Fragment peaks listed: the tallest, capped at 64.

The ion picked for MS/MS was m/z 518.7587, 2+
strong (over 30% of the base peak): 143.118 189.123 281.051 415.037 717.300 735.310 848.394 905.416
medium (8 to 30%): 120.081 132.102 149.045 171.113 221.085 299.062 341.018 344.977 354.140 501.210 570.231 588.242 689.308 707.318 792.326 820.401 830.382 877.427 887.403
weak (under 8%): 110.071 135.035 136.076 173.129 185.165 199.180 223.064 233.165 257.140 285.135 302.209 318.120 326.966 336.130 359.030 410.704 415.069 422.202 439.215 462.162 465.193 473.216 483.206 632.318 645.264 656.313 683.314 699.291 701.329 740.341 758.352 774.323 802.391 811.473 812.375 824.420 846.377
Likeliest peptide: SEHFSFLGI
Match probability: 99%
Modifications: none; Share of listed intensity explained: 56%; Cleavages seen: 6 of 8; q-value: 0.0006; Measured neutral mass: 1035.503 Da; Order not fixed by the main ion series: S1-H3
Peak identities: 132.102: y1+, 189.123: y2+, 302.209: y3+, 354.140: b3+, 501.210: b4+, 588.242: b5+, 735.310: b6+, 848.394: b7+, 905.416: b8+, 171.113: y2-H2O+, 336.130: b3-H2O+, 570.231: b5-H2O+, 717.300: b6-H2O+, 830.382: b7-H2O+, 887.403: b8-H2O+, 473.216: a4+, 707.318: a6+, 820.401: a7+, 257.140: internal HF-CO, 285.135: internal HF, 110.071: immonium H, 120.081: immonium F

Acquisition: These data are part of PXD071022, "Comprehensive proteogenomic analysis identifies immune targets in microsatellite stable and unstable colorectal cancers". Sample from Homo sapiens. Experimental condition: material: primary tumor tissue (large intestine); clinical group: mucinous adenocarcinoma; extract: HLA class I peptides (W6/32 immunoprecipitation). Measurement was carried out with no protease digestion. Measured on Orbitrap Ascend.